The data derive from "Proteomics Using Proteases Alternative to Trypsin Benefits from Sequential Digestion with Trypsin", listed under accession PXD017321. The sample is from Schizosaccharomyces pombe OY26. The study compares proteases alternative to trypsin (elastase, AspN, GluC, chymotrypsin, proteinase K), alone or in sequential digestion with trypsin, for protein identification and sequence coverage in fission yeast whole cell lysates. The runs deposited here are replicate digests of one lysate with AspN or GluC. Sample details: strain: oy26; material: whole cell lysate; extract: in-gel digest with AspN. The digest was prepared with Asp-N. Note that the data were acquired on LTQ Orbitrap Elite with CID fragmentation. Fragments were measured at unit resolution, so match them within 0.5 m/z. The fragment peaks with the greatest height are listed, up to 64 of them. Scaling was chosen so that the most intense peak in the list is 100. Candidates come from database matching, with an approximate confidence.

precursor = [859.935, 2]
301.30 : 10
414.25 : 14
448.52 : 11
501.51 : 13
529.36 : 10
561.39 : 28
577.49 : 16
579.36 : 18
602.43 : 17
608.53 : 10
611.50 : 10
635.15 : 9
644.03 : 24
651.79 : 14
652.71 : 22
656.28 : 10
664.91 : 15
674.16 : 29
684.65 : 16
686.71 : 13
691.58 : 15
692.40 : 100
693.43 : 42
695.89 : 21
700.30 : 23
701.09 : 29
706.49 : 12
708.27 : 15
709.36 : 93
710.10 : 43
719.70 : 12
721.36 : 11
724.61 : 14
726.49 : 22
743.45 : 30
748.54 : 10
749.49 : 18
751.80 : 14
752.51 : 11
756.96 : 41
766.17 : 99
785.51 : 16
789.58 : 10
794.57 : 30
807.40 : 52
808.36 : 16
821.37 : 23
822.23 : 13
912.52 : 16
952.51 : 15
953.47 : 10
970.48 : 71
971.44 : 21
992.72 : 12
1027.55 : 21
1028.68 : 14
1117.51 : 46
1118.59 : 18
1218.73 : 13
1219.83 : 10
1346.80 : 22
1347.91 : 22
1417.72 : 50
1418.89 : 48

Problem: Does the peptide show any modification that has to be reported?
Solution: None.

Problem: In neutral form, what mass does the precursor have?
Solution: A neutral mass of 1717.855 Da follows from (m/z − 1.00728) × 2.

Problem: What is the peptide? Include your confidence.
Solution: {"DYKTAIDYFTQAIGL": "very strong"}

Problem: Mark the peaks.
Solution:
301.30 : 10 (?)
414.25 : 14 (?)
448.52 : 11 (?)
501.51 : 13 (?)
529.36 : 10 (?)
561.39 : 28 (b5-H2O)
577.49 : 16 (?)
579.36 : 18 (b5)
602.43 : 17 (y6)
608.53 : 10 (?)
611.50 : 10 (?)
635.15 : 9 (?)
644.03 : 24 (?)
651.79 : 14 (?)
652.71 : 22 (?)
656.28 : 10 (?)
664.91 : 15 (?)
674.16 : 29 (?)
684.65 : 16 (?)
686.71 : 13 (?)
691.58 : 15 (?)
692.40 : 100 (b6)
693.43 : 42 (b6 iso1)
695.89 : 21 (?)
700.30 : 23 (?)
701.09 : 29 (?)
706.49 : 12 (?)
708.27 : 15 (?)
709.36 : 93 (b12 2+)
710.10 : 43 (?)
719.70 : 12 (?)
721.36 : 11 (?)
724.61 : 14 (?)
726.49 : 22 (?)
743.45 : 30 (?)
748.54 : 10 (?)
749.49 : 18 (y7)
751.80 : 14 (?)
752.51 : 11 (?)
756.96 : 41 (?)
766.17 : 99 (b13 2+)
785.51 : 16 (?)
789.58 : 10 (?)
794.57 : 30 (b14 2+)
807.40 : 52 (b7)
808.36 : 16 (b7 iso1)
821.37 : 23 (?)
822.23 : 13 (?)
912.52 : 16 (y8)
952.51 : 15 (b8-H2O)
953.47 : 10 (?)
970.48 : 71 (b8)
971.44 : 21 (b8 iso1)
992.72 : 12 (?)
1027.55 : 21 (y9)
1028.68 : 14 (y9 iso1)
1117.51 : 46 (b9)
1118.59 : 18 (b9 iso1)
1218.73 : 13 (b10)
1219.83 : 10 (b10 iso1)
1346.80 : 22 (b11)
1347.91 : 22 (b11 iso1)
1417.72 : 50 (b12)
1418.89 : 48 (b12 iso1)